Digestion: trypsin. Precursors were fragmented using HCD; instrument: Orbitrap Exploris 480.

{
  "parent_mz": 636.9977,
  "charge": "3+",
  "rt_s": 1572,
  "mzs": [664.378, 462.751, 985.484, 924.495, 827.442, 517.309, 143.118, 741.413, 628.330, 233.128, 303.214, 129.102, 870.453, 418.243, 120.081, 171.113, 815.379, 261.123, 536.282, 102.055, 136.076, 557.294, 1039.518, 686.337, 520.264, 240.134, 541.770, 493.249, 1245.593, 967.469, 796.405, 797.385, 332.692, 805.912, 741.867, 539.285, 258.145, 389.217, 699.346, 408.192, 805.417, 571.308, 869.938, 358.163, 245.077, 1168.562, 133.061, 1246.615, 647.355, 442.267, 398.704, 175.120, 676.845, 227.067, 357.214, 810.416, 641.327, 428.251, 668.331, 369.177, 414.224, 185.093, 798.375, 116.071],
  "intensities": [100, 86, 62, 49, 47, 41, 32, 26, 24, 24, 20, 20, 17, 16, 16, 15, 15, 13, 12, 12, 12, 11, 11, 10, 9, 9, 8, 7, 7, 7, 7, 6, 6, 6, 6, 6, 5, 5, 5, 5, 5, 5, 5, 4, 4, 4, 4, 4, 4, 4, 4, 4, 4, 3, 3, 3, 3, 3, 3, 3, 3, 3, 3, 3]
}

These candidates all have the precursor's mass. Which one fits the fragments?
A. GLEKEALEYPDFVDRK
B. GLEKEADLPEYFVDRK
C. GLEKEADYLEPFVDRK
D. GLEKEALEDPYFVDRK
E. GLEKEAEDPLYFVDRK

D, i.e. GLEKEALEDPYFVDRK. Totals of matched b and y ions: 19 for A, 17 for B, 14 for C, 26 for D and 17 for E.

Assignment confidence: very high, 99%
Assigned peaks: immonium E at 102.06, immonium F at 120.08, y1-H2O at 129.10, immonium Y at 136.08, a2 at 143.12, b2 at 171.11, ED-H2O internal at 227.07, PY-CO internal at 233.13, EK-H2O internal at 240.13, ED internal at 245.08, EK internal at 258.15, PY internal at 261.12, y2 at 303.21, y5^2 at 332.69, LED internal at 358.16, PYF internal at 408.19, y6^2 at 414.22, y3 at 418.24, b4 at 428.25, KEAL internal at 442.27, y7^2 at 462.75, b9^2 at 493.25, y4 at 517.31, y8^2 at 520.26, b5-H2O at 539.29, b10^2 at 541.77, b5 at 557.29, b6 at 628.33, y10^2 at 641.33, y5-NH3 at 647.36, y5 at 664.38, y11-NH3^2 at 668.33, y11^2 at 676.85, b7 at 741.41, y13-H2O^2 at 796.41, y13^2 at 805.42, y13^2 iso1 at 805.91, y6-NH3 at 810.42, y6 at 827.44, y14^2 at 869.94, b8 at 870.45, y7 at 924.50, b9-H2O at 967.47, b9 at 985.48, y8 at 1039.52, y9 at 1168.56, b11 at 1245.59